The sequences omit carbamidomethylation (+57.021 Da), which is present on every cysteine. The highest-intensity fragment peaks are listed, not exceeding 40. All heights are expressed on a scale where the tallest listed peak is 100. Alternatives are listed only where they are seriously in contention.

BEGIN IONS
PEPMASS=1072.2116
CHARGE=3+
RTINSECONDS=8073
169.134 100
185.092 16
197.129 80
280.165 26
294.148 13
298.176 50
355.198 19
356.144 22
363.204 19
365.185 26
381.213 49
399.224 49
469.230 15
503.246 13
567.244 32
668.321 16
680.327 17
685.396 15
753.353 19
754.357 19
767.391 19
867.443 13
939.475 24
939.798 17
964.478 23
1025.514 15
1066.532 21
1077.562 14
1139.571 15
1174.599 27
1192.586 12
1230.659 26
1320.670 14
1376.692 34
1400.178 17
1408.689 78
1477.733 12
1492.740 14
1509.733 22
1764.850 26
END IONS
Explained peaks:
a2: 169.134
b2: 197.129
b3-H2O: 280.165
y2: 294.148
b3: 298.176
int. PEE: 356.144
y3: 365.185
b4-H2O: 381.213
b4: 399.224
int. PEEI: 469.230
y5-CH4SO: 503.246
y5: 567.244
int. PEEIAQ: 668.321
y6: 680.327
b7: 754.357
b8: 867.443
y18++: 939.475
y9: 964.478
y20++: 1025.514
b10: 1066.532
y10: 1077.562
y23++: 1174.599
y11: 1192.586
y12: 1320.670
y27-NH3++: 1400.178
y27++: 1408.689
y14: 1492.740
y29++: 1509.733
y17: 1764.850
Interpretation: PVTTPEEIAQVATISANGDKDIGNIISDAM[+15.9949]K
Estimated probability: 99%
Modified residues: oxidation on M30; Formula: C136H228N36O51S; Theoretical neutral mass: 3213.6075 Da; Bonds covered: 18 of 30; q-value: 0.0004; Precursor neutral mass: 3213.613 Da

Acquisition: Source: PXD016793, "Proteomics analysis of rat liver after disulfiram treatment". Sample source (organism): Rattus norvegicus. Sample conditions: strain: Sprague-Dawley; material: liver; treatment: none (standard diet alone); dose: 0 mg/kg body weight; medium: standard diet; time: 12 weeks. Protease: trypsin. Fragment spectra were generated by HCD and measured on Q Exactive.